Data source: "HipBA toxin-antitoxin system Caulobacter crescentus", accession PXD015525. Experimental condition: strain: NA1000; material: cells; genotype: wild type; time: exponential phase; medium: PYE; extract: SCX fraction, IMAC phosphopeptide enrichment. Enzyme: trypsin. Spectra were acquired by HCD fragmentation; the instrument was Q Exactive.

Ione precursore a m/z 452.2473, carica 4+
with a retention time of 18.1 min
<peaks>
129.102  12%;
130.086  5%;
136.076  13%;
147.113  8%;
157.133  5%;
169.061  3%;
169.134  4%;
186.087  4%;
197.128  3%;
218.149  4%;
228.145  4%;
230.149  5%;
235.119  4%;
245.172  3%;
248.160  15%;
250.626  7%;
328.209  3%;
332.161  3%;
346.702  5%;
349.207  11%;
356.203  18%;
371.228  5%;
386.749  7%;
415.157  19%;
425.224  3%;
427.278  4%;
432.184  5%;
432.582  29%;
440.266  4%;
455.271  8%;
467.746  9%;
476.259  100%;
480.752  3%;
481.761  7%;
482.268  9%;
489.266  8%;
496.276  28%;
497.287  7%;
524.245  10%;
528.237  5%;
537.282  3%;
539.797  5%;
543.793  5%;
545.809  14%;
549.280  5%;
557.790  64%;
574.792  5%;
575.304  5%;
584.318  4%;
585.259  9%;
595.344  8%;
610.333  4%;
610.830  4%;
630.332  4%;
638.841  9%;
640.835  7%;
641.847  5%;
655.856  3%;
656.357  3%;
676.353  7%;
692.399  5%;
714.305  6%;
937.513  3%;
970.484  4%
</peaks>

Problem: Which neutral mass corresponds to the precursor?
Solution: Computed: 1804.960 Da. Method: (m/z − 1.00728) × 4.

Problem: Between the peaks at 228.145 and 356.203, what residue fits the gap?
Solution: The peaks are 128.058 apart, matching glutamine (Q) with residue mass 128.059.

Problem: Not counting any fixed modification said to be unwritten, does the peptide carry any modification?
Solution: No.

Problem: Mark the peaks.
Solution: 129.102 (y1-H2O), 130.086 (y1-NH3), 136.076 (immonium Y), 147.113 (y1), 169.134 (int. PV-CO), 197.128 (int. PV), 228.145 (b2), 230.149 (y2-H2O), 248.160 (y2), 328.209 (a3), 346.702 (y6^2), 349.207 (y3), 356.203 (b3), 427.278 (a4), 455.271 (b4), 467.746 (b9-NH3^2), 476.259 (b9^2), 496.276 (y4), 549.280 (b10-NH3^2), 557.790 (b10^2), 595.344 (y5), 640.835 (y11^2), 655.856 (b12^2), 656.357 (b12^2+i), 676.353 (y12^2), 692.399 (y6), 970.484 (y8)

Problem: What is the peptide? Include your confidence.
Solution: RAQVAGRPDYPVFTTK
Probability correct: 99%